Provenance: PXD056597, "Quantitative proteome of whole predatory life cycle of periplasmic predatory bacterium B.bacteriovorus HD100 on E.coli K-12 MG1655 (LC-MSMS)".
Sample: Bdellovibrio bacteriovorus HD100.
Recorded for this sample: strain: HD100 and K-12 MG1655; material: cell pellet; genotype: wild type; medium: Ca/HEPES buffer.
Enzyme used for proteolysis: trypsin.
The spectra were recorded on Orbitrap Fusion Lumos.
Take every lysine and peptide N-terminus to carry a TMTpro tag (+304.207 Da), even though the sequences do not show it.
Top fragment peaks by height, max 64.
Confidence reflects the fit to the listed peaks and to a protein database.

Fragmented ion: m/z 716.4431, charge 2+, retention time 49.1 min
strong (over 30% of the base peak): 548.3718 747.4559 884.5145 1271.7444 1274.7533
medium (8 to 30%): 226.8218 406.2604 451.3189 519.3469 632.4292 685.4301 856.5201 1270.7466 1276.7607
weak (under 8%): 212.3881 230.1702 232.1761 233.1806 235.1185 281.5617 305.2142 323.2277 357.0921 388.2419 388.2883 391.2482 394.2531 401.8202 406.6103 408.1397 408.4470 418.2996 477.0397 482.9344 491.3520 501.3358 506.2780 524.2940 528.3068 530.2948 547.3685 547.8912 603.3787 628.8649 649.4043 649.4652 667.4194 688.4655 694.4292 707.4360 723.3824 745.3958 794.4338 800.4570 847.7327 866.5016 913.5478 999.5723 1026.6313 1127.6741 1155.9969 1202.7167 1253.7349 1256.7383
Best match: TILDHPK
Reliability: secure
Precursor error: -1.8 ppm
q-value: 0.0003
Protein match: Pyruvate carboxylase (Bd3861, Q6MGR3)
Precursor neutral mass: 1430.872 Da
Ion assignments: 235.1185 HP internal; 305.2142 whole tag; 406.2604 b1; 451.3189 y1; 491.3520 a2; 501.3358 b2-H2O; 519.3469 b2; 548.3718 y2; 632.4292 b3; 667.4194 y3-H2O; 685.4301 y3; 707.4360 precursor-H2O(2+); 747.4559 b4; 800.4570 y4; 856.5201 a5; 866.5016 b5-H2O; 884.5145 b5; 913.5478 y5; 1026.6313 y6